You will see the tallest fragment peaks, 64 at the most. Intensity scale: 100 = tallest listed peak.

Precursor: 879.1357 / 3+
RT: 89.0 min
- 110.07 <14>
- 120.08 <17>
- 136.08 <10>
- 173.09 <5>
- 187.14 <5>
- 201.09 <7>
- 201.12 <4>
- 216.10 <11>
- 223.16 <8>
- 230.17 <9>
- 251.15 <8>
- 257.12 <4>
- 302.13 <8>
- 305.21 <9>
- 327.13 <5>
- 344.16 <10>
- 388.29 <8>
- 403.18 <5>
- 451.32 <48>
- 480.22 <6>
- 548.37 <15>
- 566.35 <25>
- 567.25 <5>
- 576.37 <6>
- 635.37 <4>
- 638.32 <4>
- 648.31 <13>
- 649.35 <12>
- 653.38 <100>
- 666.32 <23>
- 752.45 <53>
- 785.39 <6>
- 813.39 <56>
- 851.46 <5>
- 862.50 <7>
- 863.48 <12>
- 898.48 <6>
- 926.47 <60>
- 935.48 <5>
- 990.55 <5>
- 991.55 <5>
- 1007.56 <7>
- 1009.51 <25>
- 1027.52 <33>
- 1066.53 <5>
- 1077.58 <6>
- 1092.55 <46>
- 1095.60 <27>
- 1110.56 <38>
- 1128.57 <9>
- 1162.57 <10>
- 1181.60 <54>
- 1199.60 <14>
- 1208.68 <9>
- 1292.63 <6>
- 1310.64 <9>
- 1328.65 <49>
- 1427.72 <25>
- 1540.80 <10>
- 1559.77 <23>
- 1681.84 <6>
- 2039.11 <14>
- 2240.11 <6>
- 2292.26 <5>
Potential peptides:
#1 HINDSVFLTTAEVISQQVSDK(+304.21) 0.99
Modified residues: a TMTpro tag on K21
Formula: C109[13C]7H188N28[15N]2O39
Monoisotopic mass: 2634.3826 Da
Precursor mass error: +1.0 ppm
Matched intensity: 81%
Cleavages seen: 16 of 20
Protein match: NADP-dependent malic enzyme (Me1, P13697)
Protein positions: 472-492
Observed mass: 2634.385 Da
Fragment ions: 110.07 [immonium H], 120.08 [immonium F], 173.09 [int. TA], 201.09 [int. AE], 201.12 [int. IS], 216.10 [int. SQ], 223.16 [a2], 251.15 [b2], 257.12 [int. QQ], 302.13 [int. DSV], 305.21 [intact tag], 344.16 [int. SQQ], 403.18 [int. TTAE], 451.32 [y1], 480.22 [b4], 566.35 [y2], 567.25 [b5], 635.37 [y3-H2O], 638.32 [a6], 648.31 [b6-H2O], 653.38 [y3], 666.32 [b6], 752.45 [y4], 785.39 [a7], 813.39 [b7], 862.50 [y5-H2O], 863.48 [y5-NH3], 898.48 [a8], 926.47 [b8], 990.55 [y6-H2O], 991.55 [y6-H2O isotope], 1009.51 [b9-H2O], 1027.52 [b9], 1077.58 [y7-H2O], 1095.60 [y7], 1110.56 [b10-H2O], 1128.57 [b10], 1181.60 [b11-H2O], 1199.60 [b11], 1208.68 [y8], 1310.64 [b12-H2O], 1328.65 [b12], 1427.72 [b13], 1540.80 [b14]

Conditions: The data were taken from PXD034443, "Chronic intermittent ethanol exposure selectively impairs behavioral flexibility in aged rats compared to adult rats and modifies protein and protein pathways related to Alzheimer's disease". Sample from Rattus norvegicus. Sample conditions: material: hippocampus; time: young adult (8 weeks old at start); tmt mix: ethanol gavage and water gavage rats; fraction: 21. Proteolysis: trypsin. Acquired on Q Exactive HF.